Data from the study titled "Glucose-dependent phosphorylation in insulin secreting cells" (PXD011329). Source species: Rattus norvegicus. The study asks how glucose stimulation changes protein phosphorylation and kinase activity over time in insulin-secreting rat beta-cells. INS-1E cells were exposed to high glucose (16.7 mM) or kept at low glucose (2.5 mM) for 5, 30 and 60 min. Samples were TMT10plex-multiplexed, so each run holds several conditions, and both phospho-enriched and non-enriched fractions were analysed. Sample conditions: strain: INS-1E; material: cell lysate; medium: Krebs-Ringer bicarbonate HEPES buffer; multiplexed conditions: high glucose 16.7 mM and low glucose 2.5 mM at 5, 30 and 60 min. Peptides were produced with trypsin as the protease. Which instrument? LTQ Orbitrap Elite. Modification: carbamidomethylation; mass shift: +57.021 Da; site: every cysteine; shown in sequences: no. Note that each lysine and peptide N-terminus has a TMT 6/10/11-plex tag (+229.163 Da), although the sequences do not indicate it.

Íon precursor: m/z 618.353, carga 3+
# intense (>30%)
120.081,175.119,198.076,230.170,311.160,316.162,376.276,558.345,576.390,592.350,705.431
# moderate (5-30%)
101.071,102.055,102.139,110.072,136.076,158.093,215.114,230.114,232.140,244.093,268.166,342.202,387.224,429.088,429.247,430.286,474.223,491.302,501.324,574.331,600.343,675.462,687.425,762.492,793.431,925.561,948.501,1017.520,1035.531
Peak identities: y1+ = 376.276, y2+ = 491.302, y3+ = 592.350, y4+ = 705.431, b2+ = 430.286, b3+ = 501.324, b4+ = 558.345, b7+ = 948.501, b8+ = 1035.531, y4-H2O+ = 687.425, b8-H2O+ = 1017.520, int. QD = 244.093, immonium Q = 101.071, immonium F = 120.081, intact tag = 230.170
Peptide: SLAGFQDSILTDK
How sure: 99%
Elemental formula: C77[13C]8H139N17[15N]2O26
Intensity explained: 49%
Backbone bonds with an ion: 9 of 12
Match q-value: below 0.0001
From protein: Conserved oligomeric Golgi complex subunit 7 (Cog7, Q3T1G7)
Species: Rattus norvegicus
Stretches of unproven order: S1-L2, F5-D7